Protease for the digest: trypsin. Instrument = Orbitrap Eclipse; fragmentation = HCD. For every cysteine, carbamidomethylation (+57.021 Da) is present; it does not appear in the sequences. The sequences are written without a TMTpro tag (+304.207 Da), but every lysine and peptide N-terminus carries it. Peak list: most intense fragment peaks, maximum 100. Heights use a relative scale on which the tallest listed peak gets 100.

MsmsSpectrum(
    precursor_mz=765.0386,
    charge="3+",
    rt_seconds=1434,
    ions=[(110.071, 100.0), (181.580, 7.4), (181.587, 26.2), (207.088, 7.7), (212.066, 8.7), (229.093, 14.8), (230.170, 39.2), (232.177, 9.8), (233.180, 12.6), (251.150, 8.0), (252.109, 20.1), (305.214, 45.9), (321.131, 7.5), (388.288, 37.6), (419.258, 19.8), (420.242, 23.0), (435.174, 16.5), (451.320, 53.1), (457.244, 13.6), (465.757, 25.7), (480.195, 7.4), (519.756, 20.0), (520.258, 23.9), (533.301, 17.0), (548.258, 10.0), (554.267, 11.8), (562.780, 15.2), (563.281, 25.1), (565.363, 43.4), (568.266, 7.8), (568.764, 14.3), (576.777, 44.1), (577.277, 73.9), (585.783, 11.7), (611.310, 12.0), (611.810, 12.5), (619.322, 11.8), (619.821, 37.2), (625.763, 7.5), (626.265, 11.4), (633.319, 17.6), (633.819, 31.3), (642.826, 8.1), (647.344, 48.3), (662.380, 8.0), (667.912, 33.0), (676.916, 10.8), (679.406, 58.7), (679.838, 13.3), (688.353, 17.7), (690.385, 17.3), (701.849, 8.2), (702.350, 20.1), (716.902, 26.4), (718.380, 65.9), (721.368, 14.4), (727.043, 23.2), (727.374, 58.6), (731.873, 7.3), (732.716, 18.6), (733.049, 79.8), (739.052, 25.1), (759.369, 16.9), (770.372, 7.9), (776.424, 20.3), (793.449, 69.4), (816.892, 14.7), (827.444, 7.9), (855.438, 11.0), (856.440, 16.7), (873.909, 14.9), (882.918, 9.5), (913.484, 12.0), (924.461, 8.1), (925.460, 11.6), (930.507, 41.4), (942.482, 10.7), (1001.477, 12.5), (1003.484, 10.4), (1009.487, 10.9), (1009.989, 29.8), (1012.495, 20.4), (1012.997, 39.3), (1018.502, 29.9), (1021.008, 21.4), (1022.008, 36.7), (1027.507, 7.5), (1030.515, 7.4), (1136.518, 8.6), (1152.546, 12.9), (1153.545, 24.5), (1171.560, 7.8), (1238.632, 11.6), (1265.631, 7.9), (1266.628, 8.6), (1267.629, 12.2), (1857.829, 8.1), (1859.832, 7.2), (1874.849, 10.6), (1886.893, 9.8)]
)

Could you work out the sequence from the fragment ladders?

The neutral mass of the precursor (m/z 765.0386, 3+) is 2292.094 Da.

y fragments, read from the C-terminus, starting with one water and one proton (19.018):
y1 451.320: +432.302 = K(+304.21)
y2 565.363: +114.043 = N
y3 679.406: +114.043 = N
y4 793.449: +114.043 = N
y5 930.507: +137.058 = H
y(n) 1874.849: +944.342 = a gap (residues unknown)
MH+ - last y ion: 418.25 = N with the terminal +304.21

b series, N-terminal residue first, counted from a proton (1.007):
b1 419.258: +418.251 = N with the terminal +304.21
b2 533.301: +114.043 = N
b3 647.344: +114.043 = N
b4 718.380: +71.036 = A
b5 855.438: +137.058 = H

Joining the ladders at b 855.438 and y 930.507: 508.16 = a gap (residues unknown)

These singly charged ions give only part of the sequence: NNNAH<508.16>HNNNK.

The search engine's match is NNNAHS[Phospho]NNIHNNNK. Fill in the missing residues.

The gap of 508.16 is S[Phospho]NNI, calculated 508.168.
Calculated mass 2292.101 Da; observed 2292.094 Da.

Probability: 99%
What each peak is: 110.071: imm(H), 305.214: tag ion, 419.258: b1, 451.320: y1, 457.244: y5-NH3²⁺, 465.757: y5²⁺, 480.195: HNNN internal, 519.756: b7-H3PO4²⁺, 520.258: b7-H3PO4²⁺+i, 533.301: b2, 565.363: y2, 576.777: b8-H3PO4²⁺, 625.763: b8²⁺, 626.265: b8²⁺+i, 633.319: b9-H3PO4²⁺, 647.344: b3, 662.380: y3-NH3, 679.406: y3, 690.385: a4, 701.849: b10-H3PO4²⁺, 718.380: b4, 759.369: p-NH3³⁺, 776.424: y4-NH3, 793.449: y4, 827.444: a5, 855.438: b5, 913.484: y5-NH3, 924.461: b6-H3PO4, 930.507: y5, 1152.546: b8-H3PO4, 1265.631: b9-H3PO4, 1266.628: b9-H3PO4+i, 1267.629: b9-H3PO4+2i, 1857.829: y13-NH3, 1874.849: y13